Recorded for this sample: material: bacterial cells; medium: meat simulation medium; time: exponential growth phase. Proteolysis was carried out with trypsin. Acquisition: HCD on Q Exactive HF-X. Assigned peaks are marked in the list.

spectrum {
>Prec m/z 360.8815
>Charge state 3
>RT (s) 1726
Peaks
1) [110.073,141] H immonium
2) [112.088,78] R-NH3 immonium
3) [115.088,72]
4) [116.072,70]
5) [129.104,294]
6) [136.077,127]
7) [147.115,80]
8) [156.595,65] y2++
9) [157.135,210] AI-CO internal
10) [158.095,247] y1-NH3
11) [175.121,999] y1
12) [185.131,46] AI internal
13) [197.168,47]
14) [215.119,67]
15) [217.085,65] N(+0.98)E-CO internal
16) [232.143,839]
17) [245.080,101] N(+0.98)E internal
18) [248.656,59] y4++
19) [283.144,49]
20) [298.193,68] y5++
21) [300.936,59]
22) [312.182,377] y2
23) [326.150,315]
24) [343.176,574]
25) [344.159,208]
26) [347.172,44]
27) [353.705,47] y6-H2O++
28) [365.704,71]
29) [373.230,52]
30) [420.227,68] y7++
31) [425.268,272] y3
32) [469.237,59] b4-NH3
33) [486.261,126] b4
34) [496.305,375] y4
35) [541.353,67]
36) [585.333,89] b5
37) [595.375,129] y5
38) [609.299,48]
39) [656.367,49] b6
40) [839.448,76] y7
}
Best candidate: KLN(+0.98)EVAIHR [0.95]
Elemental formula: C47H81N15O14
Calculated monoisotopic mass: 1079.6087 Da
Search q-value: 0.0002
Protein match: Aldo/keto reductase (KIJ07_03315, A0ABS7V260)
Position in protein: 264-272
Observed mass: 1079.623 Da